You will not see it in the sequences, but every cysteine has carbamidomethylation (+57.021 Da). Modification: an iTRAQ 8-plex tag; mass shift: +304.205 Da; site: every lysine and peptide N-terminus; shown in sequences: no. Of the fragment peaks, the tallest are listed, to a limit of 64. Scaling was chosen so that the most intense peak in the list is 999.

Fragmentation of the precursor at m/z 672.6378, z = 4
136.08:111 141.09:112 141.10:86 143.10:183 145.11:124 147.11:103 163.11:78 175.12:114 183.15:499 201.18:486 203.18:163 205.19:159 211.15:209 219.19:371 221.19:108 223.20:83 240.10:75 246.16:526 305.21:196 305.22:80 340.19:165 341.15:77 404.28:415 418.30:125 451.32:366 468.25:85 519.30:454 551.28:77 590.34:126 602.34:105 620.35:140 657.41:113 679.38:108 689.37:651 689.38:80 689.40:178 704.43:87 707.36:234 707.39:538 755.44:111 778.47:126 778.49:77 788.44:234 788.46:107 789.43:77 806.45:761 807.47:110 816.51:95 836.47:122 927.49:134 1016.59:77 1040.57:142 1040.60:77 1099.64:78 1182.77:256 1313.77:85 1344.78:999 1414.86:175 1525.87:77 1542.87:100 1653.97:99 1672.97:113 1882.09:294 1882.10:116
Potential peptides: {"VDTSVPIEQTMGELKK": "99%"}
Modifications: only the fixed ones
Mass error: -4.5 ppm
Bond coverage: 10 of 15
Neutral mass: 2686.522 Da
Residues the ladder does not order: P6-I7, E8-Q9, G12-K15
Peak identities: 451.32 = y1, 1182.77 = y5, 657.41 = y6²⁺, 1414.86 = y7, 836.47 = y9²⁺, 1882.10 = y11, 404.28 = b1, 519.30 = b2, 620.35 = b3, 707.39 = b4, 806.45 = b5, 1016.59 = b7, 1525.87 = y8-NH3, 1653.97 = y9-H2O, 602.34 = b3-H2O, 689.38 = b4-H2O, 788.44 = b5-H2O, 340.19 = internal PIE
Looks chimeric with: LGDIIPADAR (2+), giving 175.12 = y1, 246.16 = y2, 590.34 = b3, 755.44 = y7, 816.51 = b5, 927.49 = y9

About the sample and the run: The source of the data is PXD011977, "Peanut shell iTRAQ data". Biological source: Arachis hypogaea. Conditions of this sample: run type: fraction series; material: shell; extract: high-pH reversed-phase peptide fraction; itraq channels: mixed treatment conditions. The peptides result from digestion with trypsin. Acquired on TripleTOF 5600.